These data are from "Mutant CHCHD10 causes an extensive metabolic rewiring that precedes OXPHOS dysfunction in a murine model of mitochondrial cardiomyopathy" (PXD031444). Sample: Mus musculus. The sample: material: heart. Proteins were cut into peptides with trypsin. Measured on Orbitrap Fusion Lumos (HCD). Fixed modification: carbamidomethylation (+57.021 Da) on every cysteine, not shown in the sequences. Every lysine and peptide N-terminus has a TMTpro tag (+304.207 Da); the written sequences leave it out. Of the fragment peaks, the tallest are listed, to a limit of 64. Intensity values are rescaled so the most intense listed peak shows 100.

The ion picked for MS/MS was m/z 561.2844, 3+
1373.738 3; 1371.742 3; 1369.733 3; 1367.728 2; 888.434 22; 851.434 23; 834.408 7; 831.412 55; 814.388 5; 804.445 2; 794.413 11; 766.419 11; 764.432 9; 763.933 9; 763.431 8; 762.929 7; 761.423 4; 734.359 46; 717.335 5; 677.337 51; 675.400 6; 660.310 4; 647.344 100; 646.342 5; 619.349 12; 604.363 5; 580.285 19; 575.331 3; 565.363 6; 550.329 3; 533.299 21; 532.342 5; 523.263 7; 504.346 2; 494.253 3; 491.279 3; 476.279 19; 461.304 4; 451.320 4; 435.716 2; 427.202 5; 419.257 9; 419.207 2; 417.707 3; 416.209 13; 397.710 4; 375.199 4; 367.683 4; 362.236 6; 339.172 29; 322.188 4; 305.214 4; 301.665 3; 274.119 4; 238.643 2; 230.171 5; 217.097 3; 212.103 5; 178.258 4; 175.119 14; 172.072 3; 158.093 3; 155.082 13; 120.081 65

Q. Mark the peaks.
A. 120.081 [immonium F]; 155.082 [GP internal]; 158.093 [y1-NH3]; 172.072 [GN internal]; 175.119 [y1]; 212.103 [GPG internal]; 305.214 [whole tag]; 322.188 [y2]; 339.172 [y6(2+)]; 362.236 [b1]; 367.683 [y7(2+)]; 416.209 [y8(2+)]; 419.207 [y3-NH3]; 419.257 [b2]; 435.716 [y9-H2O(2+)]; 476.279 [b3]; 523.263 [y4]; 533.299 [b4]; 580.285 [y5]; 619.349 [a5]; 647.344 [b5]; 660.310 [y6-NH3]; 677.337 [y6]; 717.335 [y7-NH3]; 734.359 [y7]; 766.419 [a6]; 794.413 [b6]; 814.388 [y8-NH3]; 831.412 [y8]; 834.408 [b7-NH3]; 851.434 [b7]; 888.434 [y9]

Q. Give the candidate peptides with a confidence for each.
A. GGGGNFGPGPGSNFR (prob. 99%)

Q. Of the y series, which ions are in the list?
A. y1, y2, y4, y5, y6, y7, y8 and y9.

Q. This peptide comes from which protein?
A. Heterogeneous nuclear ribonucleoproteins A2/B1 (Hnrnpa2b1, O88569), residues 214 to 228.